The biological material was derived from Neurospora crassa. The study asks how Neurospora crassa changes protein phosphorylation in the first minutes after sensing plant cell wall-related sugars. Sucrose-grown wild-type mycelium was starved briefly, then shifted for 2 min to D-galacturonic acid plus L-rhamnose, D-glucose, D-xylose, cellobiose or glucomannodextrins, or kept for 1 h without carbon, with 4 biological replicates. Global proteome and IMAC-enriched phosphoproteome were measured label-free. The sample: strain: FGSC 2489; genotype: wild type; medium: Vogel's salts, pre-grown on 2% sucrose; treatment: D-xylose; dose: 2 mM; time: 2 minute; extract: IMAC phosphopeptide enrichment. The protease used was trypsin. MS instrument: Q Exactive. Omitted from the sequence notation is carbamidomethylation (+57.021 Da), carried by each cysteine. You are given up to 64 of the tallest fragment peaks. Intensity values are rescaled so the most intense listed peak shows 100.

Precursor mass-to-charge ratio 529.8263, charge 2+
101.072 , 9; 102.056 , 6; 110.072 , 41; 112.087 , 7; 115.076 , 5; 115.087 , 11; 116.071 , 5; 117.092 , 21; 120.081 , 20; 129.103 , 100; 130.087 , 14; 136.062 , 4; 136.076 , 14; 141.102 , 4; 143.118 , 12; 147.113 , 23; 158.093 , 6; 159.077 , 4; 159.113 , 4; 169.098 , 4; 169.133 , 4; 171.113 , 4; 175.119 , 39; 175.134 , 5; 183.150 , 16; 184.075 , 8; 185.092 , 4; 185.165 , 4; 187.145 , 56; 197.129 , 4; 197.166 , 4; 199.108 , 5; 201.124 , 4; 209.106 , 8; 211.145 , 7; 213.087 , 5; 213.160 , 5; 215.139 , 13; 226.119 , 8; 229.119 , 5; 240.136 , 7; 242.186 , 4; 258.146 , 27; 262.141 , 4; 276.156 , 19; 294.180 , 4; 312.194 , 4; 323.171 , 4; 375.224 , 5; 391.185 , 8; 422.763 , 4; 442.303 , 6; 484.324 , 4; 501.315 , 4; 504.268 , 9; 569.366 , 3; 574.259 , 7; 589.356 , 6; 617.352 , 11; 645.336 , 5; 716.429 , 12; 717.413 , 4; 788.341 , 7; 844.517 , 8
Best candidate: TLKVILDEK
Chance of being right: 99%
Modified residues: none | Calculated monoisotopic mass: 1057.6383 Da | Mass error: -0.2 ppm | Matched intensity: 44% | Backbone bonds with an ion: 6 of 8 | Source protein: Small ribosomal subunit protein eS7 (crp-15, O43105) | Location: 159-167 | Species: Neurospora crassa | Observed mass: 1057.638 Da | Order not fixed by the main ion series: T1-L2, K3-V4
Fragment annotation: immonium E 102.06, y1-H2O+ 129.10, y1-NH3+ 130.09, y1+ 147.11, a2+ 187.15, b2-H2O+ 197.13, b2+ 215.14, y2-H2O+ 258.15, y2+ 276.16, y3+ 391.19, y7++ 422.76, b4+ 442.30, y4+ 504.27, y5+ 617.35, y7+ 844.52